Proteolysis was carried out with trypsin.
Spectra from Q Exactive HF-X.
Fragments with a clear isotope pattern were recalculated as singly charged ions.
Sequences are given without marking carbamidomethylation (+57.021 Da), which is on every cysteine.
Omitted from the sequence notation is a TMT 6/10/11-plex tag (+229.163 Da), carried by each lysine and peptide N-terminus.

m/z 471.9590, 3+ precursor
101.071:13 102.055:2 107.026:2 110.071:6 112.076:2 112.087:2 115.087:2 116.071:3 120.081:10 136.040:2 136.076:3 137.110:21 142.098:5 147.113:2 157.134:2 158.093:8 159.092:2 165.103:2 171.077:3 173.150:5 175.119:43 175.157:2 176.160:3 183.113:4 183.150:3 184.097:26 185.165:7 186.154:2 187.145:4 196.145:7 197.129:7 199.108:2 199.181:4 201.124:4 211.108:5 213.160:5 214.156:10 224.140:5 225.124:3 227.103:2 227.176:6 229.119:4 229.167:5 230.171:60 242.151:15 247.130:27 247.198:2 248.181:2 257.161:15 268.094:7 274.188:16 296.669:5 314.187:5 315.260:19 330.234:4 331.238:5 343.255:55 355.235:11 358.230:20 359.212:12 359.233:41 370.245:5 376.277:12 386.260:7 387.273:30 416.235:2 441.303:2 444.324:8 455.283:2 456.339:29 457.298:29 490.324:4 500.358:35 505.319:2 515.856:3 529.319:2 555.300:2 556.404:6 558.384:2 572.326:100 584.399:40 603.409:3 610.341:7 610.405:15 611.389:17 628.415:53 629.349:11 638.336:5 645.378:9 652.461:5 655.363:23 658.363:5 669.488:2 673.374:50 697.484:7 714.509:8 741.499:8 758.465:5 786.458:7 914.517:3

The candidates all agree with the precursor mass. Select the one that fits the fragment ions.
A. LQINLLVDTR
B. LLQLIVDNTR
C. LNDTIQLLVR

C, LNDTIQLLVR. b and y ions that find a matching peak: 3 for A, 5 for B and 12 for C.

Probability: 99%
Explained peaks: 101.07 = immonium Q, 112.09 = immonium R-NH3, 158.09 = y1-NH3, 175.12 = y1, 185.17 = internal-LV-CO, 199.18 = internal-LL-CO, 213.16 = internal-LV, 214.16 = internal-IQ-CO, 227.18 = internal-LL, 230.17 = cleaved tag, 242.15 = internal-IQ, 257.16 = y2-NH3, 274.19 = y2, 315.26 = a1, 343.26 = b1, 355.24 = internal-IQL, 370.25 = y3-NH3, 387.27 = y3, 457.30 = b2, 500.36 = y4, 555.30 = b3-NH3, 572.33 = b3, 611.39 = y5-NH3, 628.42 = y5, 645.38 = a4, 655.36 = b4-H2O, 673.37 = b4, 741.50 = y6, 758.47 = a5, 786.46 = b5, 914.52 = b6